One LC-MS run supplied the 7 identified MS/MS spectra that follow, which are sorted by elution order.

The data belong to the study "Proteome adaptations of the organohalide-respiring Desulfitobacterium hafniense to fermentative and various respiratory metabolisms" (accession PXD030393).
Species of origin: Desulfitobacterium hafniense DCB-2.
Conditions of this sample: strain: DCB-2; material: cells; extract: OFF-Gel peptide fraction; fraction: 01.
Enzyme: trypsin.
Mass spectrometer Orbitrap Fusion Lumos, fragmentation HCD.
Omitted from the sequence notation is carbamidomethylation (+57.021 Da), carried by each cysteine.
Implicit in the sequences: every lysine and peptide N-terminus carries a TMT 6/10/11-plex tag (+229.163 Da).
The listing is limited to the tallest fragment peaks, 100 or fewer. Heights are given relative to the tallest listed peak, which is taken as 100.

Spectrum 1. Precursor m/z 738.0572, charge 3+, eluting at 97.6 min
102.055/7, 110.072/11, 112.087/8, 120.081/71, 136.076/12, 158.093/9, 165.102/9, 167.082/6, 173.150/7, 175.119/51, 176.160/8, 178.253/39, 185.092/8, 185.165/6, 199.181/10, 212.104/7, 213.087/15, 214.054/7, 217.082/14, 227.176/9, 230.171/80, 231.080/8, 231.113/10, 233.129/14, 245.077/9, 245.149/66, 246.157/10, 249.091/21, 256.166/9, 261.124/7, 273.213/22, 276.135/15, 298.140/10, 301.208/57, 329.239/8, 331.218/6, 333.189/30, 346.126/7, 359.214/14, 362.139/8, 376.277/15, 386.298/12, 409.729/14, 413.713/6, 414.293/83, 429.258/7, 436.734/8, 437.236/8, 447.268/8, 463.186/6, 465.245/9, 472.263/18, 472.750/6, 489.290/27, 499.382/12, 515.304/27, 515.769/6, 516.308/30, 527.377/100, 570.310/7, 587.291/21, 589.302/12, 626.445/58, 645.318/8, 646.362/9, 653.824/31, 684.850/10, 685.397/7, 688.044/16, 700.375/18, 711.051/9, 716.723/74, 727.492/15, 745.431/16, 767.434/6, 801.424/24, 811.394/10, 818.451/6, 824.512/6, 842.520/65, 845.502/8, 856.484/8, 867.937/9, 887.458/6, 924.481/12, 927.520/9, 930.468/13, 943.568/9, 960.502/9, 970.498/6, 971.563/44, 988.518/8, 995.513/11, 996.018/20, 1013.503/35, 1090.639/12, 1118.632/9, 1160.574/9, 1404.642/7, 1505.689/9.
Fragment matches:
* 175.119 = y1
* 246.157 = y2
* 333.189 = y3
* 489.290 = y4
* 245.149 = y4²⁺
* 818.451 = y7
* 409.729 = y7²⁺
* 301.208 = b1
* 414.293 = b2
* 527.377 = b3
* 626.445 = b4
* 727.492 = b5
* 842.520 = b6
* 971.563 = b7
* 1118.632 = b8
* 158.093 = y1-NH3
* 472.263 = y4-NH3
* 587.291 = y5-NH3
* 700.375 = y6-NH3
* 801.424 = y7-NH3
* 930.468 = y8-NH3
* 465.245 = y8-H2O²⁺
* 824.512 = b6-H2O
* 273.213 = a1
* 386.298 = a2
* 499.382 = a3
* 943.568 = a7
* 1090.639 = a8
* 716.723 = parent-CH4SO³⁺
* 199.181 = internal LI-CO
* 217.082 = internal TD
* 227.176 = internal LI
* 245.077 = internal DE
* 346.126 = internal TDE
* 102.055 = imm. E
* 112.087 = imm. R-NH3
* 120.081 = imm. F
* 230.171 = whole tag
Candidate sequences:
* ALIVTDEFM(+15.99)ETIDRSAR - 99%
Mods: oxidation on M9
Calculated mass: 2211.1408 Da
Error: +4.0 ppm
Precursor neutral mass: 2211.150 Da

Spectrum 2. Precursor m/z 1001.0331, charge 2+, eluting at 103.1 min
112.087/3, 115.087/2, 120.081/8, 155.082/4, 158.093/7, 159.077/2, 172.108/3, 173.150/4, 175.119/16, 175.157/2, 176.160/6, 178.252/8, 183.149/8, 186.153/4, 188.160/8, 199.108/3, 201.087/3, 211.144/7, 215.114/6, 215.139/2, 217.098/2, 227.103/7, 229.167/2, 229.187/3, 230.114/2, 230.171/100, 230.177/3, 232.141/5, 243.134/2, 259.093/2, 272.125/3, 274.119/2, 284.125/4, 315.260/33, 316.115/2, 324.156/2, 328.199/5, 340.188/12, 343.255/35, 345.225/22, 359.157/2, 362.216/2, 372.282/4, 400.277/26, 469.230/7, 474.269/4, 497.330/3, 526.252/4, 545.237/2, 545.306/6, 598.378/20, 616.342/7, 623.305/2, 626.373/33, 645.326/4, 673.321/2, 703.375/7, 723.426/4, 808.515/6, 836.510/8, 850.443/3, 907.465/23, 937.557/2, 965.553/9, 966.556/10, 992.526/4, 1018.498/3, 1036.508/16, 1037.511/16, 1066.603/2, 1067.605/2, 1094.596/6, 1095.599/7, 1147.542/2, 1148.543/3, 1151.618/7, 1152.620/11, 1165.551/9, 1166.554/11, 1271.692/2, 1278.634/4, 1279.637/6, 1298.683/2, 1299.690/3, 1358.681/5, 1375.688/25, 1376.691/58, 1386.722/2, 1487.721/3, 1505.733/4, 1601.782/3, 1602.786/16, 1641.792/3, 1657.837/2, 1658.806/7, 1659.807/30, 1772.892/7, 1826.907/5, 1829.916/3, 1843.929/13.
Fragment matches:
* 175.119 = y1
* 232.141 = y2
* 345.225 = y3
* 474.269 = y4
* 545.306 = y5
* 616.342 = y6
* 703.375 = y7
* 850.443 = y8
* 907.465 = y9
* 1036.508 = y10
* 1165.551 = y11
* 1278.634 = y12
* 1375.688 = y13
* 1601.782 = y15
* 1658.806 = y16
* 343.255 = b1
* 400.277 = b2
* 497.330 = b3
* 626.373 = b4
* 723.426 = b5
* 836.510 = b6
* 965.553 = b7
* 1094.596 = b8
* 1151.618 = b9
* 1298.683 = b10
* 158.093 = y1-NH3
* 215.114 = y2-NH3
* 328.199 = y3-NH3
* 1018.498 = y10-H2O
* 1147.542 = y11-H2O
* 1641.792 = y16-NH3
* 315.260 = a1
* 372.282 = a2
* 598.378 = a4
* 808.515 = a6
* 937.557 = a7
* 1066.603 = a8
* 992.526 = parent-NH3²⁺
* 155.082 = internal GP
* 159.077 = internal SA
* 183.149 = internal PL-CO
* 199.108 = internal PE-CO
* 201.087 = internal AE
* 211.144 = internal PL
* 215.139 = internal LE-CO
* 227.103 = internal PE
* 230.114 = internal SAA
* 243.134 = internal LE
* 259.093 = internal EE
* 272.125 = internal AAE
* 284.125 = internal GPE
* 316.115 = internal EEG
* 324.156 = internal PEP
* 340.188 = internal EPL
* 359.157 = internal SAAE
* 469.230 = internal EPLE
* 526.252 = internal PLEEG
* 673.321 = internal PLEEGF
* 112.087 = imm. R-NH3
* 120.081 = imm. F
* 230.171 = whole tag
* 966.556 = b7+i
* 1037.511 = y10+i
* 1067.605 = a8+i
* 1095.599 = b8+i
* 1166.554 = y11+i
* 1279.637 = y12+i
Candidate sequences:
* LGPEPLEEGFSAAELGR - 99%
Mods: only the fixed ones
Calculated mass: 2000.0418 Da
Error: +4.9 ppm
Precursor neutral mass: 2000.052 Da

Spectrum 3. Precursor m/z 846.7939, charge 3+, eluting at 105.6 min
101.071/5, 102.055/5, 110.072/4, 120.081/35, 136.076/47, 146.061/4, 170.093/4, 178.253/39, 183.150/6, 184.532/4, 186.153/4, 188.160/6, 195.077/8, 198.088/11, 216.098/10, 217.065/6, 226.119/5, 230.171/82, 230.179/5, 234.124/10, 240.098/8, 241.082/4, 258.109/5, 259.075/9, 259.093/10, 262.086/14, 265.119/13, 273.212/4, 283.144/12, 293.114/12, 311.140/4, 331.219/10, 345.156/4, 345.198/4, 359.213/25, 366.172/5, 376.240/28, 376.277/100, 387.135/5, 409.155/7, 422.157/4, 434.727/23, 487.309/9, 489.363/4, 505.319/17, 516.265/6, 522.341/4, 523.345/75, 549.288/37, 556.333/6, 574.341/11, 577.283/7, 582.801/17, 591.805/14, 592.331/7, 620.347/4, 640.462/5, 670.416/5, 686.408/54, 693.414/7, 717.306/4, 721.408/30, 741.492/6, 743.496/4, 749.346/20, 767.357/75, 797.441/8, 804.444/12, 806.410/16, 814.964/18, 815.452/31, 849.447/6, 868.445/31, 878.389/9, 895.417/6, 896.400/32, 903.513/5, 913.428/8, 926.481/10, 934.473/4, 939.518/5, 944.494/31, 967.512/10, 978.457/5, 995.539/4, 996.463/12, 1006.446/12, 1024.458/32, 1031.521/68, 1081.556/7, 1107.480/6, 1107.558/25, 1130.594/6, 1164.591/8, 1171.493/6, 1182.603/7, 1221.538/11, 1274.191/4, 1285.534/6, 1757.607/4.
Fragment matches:
* 376.277 = y1
* 505.319 = y2
* 620.347 = y3
* 806.410 = y5
* 934.473 = y6
* 1031.521 = y7
* 516.265 = y7²⁺
* 1130.594 = y8
* 487.309 = b3
* 574.341 = b4
* 721.408 = b5
* 868.445 = b6
* 967.512 = b7
* 1081.556 = b8
* 1182.603 = b9
* 556.333 = b4-H2O
* 804.444 = b6-CH4SO
* 903.513 = b7-CH4SO
* 1164.591 = b9-H2O
* 693.414 = a5
* 939.518 = a7
* 101.071 = imm. Q
* 102.055 = imm. E
* 120.081 = imm. F
* 230.171 = whole tag
Candidate sequences:
* GLSSFM(+15.99)VNTLIVPQGEDEK - 99%
Mods: oxidation on M6
Calculated mass: 2537.3453 Da
Error: +5.7 ppm
Precursor neutral mass: 2537.360 Da

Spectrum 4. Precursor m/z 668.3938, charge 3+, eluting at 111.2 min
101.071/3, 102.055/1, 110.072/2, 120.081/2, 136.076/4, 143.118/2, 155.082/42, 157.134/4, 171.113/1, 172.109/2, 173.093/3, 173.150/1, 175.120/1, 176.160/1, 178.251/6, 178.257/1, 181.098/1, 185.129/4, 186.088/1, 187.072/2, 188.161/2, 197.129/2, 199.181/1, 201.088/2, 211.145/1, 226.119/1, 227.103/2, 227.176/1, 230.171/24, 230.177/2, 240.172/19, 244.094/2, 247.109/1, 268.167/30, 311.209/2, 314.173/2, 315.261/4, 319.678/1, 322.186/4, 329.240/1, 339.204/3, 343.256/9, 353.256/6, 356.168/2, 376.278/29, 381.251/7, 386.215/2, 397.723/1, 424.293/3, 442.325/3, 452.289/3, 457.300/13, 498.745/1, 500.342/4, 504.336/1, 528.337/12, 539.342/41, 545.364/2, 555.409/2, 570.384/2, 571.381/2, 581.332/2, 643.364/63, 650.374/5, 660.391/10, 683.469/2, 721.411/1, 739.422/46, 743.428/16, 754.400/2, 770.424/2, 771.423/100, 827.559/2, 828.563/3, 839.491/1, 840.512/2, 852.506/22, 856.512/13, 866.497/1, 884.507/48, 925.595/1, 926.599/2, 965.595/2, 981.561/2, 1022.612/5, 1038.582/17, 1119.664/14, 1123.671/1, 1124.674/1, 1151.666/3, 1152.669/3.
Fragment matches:
* 376.278 = y1
* 539.342 = y2
* 739.422 = y4
* 852.506 = y5
* 965.595 = y6
* 1022.612 = y7
* 1119.664 = y8
* 343.256 = b1
* 457.300 = b2
* 528.337 = b3
* 643.364 = b4
* 771.423 = b5
* 884.507 = b6
* 981.561 = b7
* 1038.582 = b8
* 1151.666 = b9
* 650.374 = y3-H2O
* 721.411 = y4-H2O
* 754.400 = b5-NH3
* 866.497 = b6-H2O
* 315.261 = a1
* 500.342 = a3
* 743.428 = a5
* 856.512 = a6
* 1123.671 = a9
* 143.118 = internal GI-CO
* 155.082 = internal PG
* 157.134 = internal LA-CO
* 171.113 = internal GI
* 173.093 = internal AE-CO
* 185.129 = internal LA
* 186.088 = internal NA
* 187.072 = internal AD
* 199.181 = internal IL-CO
* 201.088 = internal AE
* 211.145 = internal IP
* 227.176 = internal IL
* 244.094 = internal DQ
* 268.167 = internal IPG
* 314.173 = internal LAE
* 339.204 = internal QIP
* 381.251 = internal IPGI
* 452.289 = internal PGILA
* 581.332 = internal PGILAE
* 101.071 = imm. Q
* 102.055 = imm. E
* 136.076 = imm. Y
* 230.171 = whole tag
* 1124.674 = a9+i
* 1152.669 = b9+i
Candidate sequences:
* LNADQIPGILAEYK - 99%
Mods: only the fixed ones
Calculated mass: 2002.1505 Da
Error: +4.5 ppm
Precursor neutral mass: 2002.160 Da

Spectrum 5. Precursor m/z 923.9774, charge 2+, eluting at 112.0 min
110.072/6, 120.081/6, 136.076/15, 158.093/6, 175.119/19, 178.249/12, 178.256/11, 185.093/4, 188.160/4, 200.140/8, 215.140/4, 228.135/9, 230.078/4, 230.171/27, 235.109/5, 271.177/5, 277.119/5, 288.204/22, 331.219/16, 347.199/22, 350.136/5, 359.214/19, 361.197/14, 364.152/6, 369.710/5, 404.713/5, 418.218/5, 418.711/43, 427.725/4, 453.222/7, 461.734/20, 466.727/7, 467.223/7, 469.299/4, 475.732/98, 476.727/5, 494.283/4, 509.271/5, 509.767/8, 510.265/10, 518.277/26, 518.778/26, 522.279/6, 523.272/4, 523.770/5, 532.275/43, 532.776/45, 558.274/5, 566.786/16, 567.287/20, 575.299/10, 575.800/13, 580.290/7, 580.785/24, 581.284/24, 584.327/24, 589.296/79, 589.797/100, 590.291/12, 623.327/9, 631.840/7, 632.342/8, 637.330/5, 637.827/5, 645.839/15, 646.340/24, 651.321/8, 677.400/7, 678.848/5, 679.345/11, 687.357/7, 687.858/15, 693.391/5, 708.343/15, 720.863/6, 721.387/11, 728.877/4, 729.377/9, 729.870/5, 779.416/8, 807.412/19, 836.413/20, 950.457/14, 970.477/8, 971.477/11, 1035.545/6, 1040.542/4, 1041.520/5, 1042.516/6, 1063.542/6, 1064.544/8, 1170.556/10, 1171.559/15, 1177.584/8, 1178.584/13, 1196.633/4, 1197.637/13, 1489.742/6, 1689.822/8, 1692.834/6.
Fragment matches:
* 175.119 = y1
* 288.204 = y2
* 677.400 = y5
* 1040.542 = y8
* 1196.633 = y10
* 359.214 = b1
* 522.279 = b2
* 651.321 = b3
* 708.343 = b4
* 807.412 = b5
* 970.477 = b6
* 1041.520 = b7
* 1170.556 = b8
* 158.093 = y1-NH3
* 271.177 = y2-NH3
* 331.219 = a1
* 494.283 = a2
* 623.327 = a3
* 779.416 = a5
* 120.081 = imm. F
* 136.076 = imm. Y
* 230.171 = whole tag
* 1042.516 = b7+i
Candidate sequences:
* EYEGVYAEIFELR - 99%
Mods: only the fixed ones
Calculated mass: 1845.9352 Da
Error: +2.7 ppm
Precursor neutral mass: 1845.940 Da

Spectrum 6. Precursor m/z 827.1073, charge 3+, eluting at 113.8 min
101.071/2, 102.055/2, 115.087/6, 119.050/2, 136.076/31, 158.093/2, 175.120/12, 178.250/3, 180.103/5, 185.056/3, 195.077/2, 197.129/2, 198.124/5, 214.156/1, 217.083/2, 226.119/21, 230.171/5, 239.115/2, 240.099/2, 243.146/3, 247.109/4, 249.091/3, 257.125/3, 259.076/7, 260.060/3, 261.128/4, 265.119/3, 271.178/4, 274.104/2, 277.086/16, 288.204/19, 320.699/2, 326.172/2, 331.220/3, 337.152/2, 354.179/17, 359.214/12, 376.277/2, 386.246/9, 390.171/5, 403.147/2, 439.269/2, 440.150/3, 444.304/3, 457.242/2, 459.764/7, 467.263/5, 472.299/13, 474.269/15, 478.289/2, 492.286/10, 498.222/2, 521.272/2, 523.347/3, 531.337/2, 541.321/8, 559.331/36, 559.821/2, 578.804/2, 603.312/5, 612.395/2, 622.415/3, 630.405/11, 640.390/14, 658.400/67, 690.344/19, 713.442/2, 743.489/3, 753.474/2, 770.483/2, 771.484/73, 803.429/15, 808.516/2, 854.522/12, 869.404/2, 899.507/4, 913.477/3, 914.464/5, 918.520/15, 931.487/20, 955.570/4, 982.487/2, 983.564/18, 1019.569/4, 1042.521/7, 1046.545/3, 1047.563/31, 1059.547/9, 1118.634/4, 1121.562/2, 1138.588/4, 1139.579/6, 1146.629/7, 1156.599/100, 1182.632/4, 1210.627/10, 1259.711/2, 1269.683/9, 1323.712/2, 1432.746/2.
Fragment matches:
* 175.120 = y1
* 288.204 = y2
* 474.269 = y4
* 603.312 = y5
* 690.344 = y6
* 803.429 = y7
* 931.487 = y8
* 1059.547 = y9
* 1156.599 = y10
* 578.804 = y10²⁺
* 1269.683 = y11
* 1432.746 = y12
* 359.214 = b1
* 472.299 = b2
* 559.331 = b3
* 658.400 = b4
* 771.484 = b5
* 918.520 = b6
* 1047.563 = b7
* 1210.627 = b8
* 1323.712 = b9
* 158.093 = y1-NH3
* 271.178 = y2-NH3
* 457.242 = y4-NH3
* 913.477 = y8-H2O
* 914.464 = y8-NH3
* 1042.521 = y9-NH3
* 521.272 = y9-H2O²⁺
* 1138.588 = y10-H2O
* 1139.579 = y10-NH3
* 541.321 = b3-H2O
* 640.390 = b4-H2O
* 753.474 = b5-H2O
* 854.522 = b6-CH4SO
* 983.564 = b7-CH4SO
* 1146.629 = b8-CH4SO
* 1259.711 = b9-CH4SO
* 331.220 = a1
* 444.304 = a2
* 531.337 = a3
* 630.405 = a4
* 743.489 = a5
* 1019.569 = a7
* 1182.632 = a8
* 198.124 = internal PQ-CO
* 217.083 = internal SE
* 226.119 = internal PQ
* 249.091 = internal M(+15.99)E-CO
* 257.125 = internal QQ
* 259.076 = internal M(+15.99)E-H2O
* 261.128 = internal LM(+15.99)
* 274.104 = internal SEG
* 277.086 = internal M(+15.99)E
* 354.179 = internal PQQ
* 390.171 = internal LM(+15.99)E
* 403.147 = internal SEGE
* 440.150 = internal M(+15.99)EY
* 467.263 = internal LPQQ
* 101.071 = imm. Q
* 102.055 = imm. E
* 136.076 = imm. Y
* 230.171 = whole tag
Candidate sequences:
* EISVLM(+15.99)EYLPQQLSEGEIR - 99%
Mods: oxidation on M6
Calculated mass: 2478.2879 Da
Error: +4.9 ppm
Precursor neutral mass: 2478.300 Da

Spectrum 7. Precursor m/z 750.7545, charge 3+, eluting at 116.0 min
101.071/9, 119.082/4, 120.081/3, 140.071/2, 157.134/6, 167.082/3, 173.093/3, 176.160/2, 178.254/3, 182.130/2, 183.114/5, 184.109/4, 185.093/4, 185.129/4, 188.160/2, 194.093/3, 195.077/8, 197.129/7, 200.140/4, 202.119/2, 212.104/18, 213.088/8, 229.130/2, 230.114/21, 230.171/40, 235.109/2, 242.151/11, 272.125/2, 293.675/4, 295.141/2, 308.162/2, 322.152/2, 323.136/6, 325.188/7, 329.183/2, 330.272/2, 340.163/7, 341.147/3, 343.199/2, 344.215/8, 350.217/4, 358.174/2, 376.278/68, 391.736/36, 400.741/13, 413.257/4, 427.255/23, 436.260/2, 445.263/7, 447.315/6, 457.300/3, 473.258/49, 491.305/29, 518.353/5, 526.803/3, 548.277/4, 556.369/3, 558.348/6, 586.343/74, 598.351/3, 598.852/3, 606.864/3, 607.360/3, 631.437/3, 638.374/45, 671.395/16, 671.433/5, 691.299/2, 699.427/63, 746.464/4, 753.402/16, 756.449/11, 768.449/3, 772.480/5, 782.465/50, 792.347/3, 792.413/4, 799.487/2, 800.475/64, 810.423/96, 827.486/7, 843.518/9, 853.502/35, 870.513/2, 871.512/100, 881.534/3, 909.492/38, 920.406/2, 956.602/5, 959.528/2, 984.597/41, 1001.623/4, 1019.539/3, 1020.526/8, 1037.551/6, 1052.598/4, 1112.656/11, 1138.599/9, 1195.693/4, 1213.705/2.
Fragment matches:
* 376.278 = y1
* 491.305 = y2
* 638.374 = y3
* 753.402 = y4
* 810.423 = y5
* 909.492 = y6
* 1037.551 = y7
* 1138.599 = y8
* 344.215 = b1
* 473.258 = b2
* 586.343 = b3
* 699.427 = b4
* 800.475 = b5
* 871.512 = b6
* 984.597 = b7
* 1112.656 = b8
* 1213.705 = b9
* 792.413 = y5-H2O
* 1019.539 = y7-H2O
* 1020.526 = y7-NH3
* 782.465 = b5-H2O
* 853.502 = b6-H2O
* 1195.693 = b9-H2O
* 445.263 = a2
* 558.348 = a3
* 671.433 = a4
* 772.480 = a5
* 843.518 = a6
* 956.602 = a7
* 157.134 = internal AL-CO
* 173.093 = internal TA
* 185.129 = internal AL
* 202.119 = internal QT-CO
* 212.104 = internal QT-H2O
* 230.114 = internal QT
* 242.151 = internal LQ
* 272.125 = internal VGD
* 325.188 = internal LQT-H2O
* 329.183 = internal TQV
* 340.163 = internal QTQ-H2O
* 343.199 = internal LQT
* 358.174 = internal QTQ
* 101.071 = imm. Q
* 120.081 = imm. F
* 230.171 = whole tag
Candidate sequences:
* NELLTALQTQVGDFDK - 99%
Mods: only the fixed ones
Calculated mass: 2249.2309 Da
Error: +4.8 ppm
Precursor neutral mass: 2249.242 Da